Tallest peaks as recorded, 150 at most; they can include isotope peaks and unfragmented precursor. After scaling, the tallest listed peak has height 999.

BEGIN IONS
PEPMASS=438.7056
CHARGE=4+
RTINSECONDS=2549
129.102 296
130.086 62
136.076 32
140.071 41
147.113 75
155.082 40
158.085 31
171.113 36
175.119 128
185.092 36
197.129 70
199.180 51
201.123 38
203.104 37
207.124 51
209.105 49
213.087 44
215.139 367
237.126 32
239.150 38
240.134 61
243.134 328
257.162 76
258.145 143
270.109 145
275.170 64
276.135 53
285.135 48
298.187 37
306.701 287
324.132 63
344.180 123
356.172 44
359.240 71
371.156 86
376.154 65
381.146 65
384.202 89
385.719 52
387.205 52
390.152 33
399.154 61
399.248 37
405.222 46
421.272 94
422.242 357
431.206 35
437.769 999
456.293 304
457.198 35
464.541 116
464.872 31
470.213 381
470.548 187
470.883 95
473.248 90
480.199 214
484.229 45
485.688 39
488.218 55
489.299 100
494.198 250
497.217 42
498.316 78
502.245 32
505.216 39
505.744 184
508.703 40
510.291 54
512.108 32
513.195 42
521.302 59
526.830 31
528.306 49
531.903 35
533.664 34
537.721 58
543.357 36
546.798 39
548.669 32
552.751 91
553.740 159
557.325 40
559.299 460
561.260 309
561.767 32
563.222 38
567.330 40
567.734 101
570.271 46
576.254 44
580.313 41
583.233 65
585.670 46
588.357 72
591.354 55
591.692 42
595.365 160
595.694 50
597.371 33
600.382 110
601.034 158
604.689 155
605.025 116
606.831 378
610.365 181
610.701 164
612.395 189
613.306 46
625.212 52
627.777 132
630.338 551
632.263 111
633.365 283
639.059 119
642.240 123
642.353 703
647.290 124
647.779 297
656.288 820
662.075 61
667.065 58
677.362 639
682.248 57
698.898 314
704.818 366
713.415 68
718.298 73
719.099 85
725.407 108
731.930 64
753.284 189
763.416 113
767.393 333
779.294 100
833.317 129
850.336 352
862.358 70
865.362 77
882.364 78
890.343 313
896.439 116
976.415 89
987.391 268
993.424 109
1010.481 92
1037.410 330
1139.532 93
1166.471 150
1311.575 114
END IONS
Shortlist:
- LETPGDENEHAHFQK (confidence 0.99)
Modifications: none
Elemental formula: C75H110N22O27
Calculated mass: 1750.7911 Da
Precursor error: +1.3 ppm
Backbone bonds with an ion: 13 of 14
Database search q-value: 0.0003
From protein: Amyloid-beta precursor protein (App, P12023)
Position in protein: 379-393
Residues the ladder does not order: L1-E2
Fragment ions: [(147.113, "y1+ +K"), (275.170, "y2+ +Q"), (422.242, "y3+ +F"), (559.299, "y4+ +H"), (630.338, "y5+ +A"), (767.393, "y6+ +H"), (384.202, "y6++"), (896.439, "y7+ +E"), (1010.481, "y8+ +N"), (505.744, "y8++"), (1139.532, "y9+ +E"), (570.271, "y9++"), (627.777, "y10++ +D"), (1311.575, "y11+ +G"), (656.288, "y11++"), (704.818, "y12++ +P"), (470.213, "y12+++"), (243.134, "b2+ +LE"), (344.180, "b3+ +T"), (129.102, "y1-H2O+"), (130.086, "y1-NH3+"), (257.162, "y2-H2O+"), (258.145, "y2-NH3+"), (613.306, "y5-NH3+"), (561.260, "y9-H2O++"), (647.290, "y11-H2O++"), (647.779, "y11-NH3++"), (215.139, "a2+"), (270.109, "int PGD"), (356.172, "int AHF"), (371.156, "int TPGD"), (399.154, "int PGDE"), (484.229, "int AHFQ"), (513.195, "int PGDEN"), (642.240, "int PGDENE"), (470.548, "y12+++ isotope"), (470.883, "y12+++ 2nd isotope"), (561.767, "y9-H2O++ isotope")]

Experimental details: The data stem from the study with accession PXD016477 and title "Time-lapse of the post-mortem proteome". This sample is of Mus musculus origin. Sample conditions: strain: CBB6F1; material: mandible (dentary); genotype: wild type; treatment: post-mortem at 21 °C; time: 24 h post-mortem. Peptides were produced with trypsin as the protease. The instrument in this experiment was Q Exactive.